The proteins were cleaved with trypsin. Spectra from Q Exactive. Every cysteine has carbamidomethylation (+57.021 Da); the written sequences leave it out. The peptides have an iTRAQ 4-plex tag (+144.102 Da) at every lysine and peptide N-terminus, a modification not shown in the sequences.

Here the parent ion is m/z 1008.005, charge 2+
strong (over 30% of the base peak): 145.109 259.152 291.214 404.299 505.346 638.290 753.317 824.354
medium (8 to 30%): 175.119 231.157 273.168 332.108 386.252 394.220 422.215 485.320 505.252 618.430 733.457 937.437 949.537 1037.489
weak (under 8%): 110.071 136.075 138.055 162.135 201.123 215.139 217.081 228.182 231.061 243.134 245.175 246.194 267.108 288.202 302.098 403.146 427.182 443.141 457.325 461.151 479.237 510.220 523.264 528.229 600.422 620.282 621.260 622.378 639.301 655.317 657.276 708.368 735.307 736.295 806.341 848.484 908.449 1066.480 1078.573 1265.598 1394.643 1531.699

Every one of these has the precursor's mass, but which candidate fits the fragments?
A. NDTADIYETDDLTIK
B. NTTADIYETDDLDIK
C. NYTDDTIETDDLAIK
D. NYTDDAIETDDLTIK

D, sequence NYTDDAIETDDLTIK.

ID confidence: firm
Ions assigned:
y1+ 291.214
b5+ 753.317
b1+ 259.152
y2+ 404.299
b6+ 824.354
tag ion 145.109
y3+ 505.346
b4+ 638.290
y4+ 618.430
b2+ 422.215
internal TDD 332.108
b3-H2O+ 505.252
a1+ 231.157
y5+ 733.457
a2+ 394.220
b7+ 937.437
y7+ 949.537
b3+ 523.264
internal LT 215.139
b8+ 1066.480
b5-NH3+ 736.295
Y immonium 136.075
b6-H2O+ 806.341
internal DDA 302.098
b5-H2O+ 735.307
internal DD 231.061
internal ETDD 461.151
y4-H2O+ 600.422
b4-NH3+ 621.260
y8+ 1078.573
internal TDDA 403.146
y6+ 848.484
internal IE 243.134
internal TD 217.081
b4-H2O+ 620.282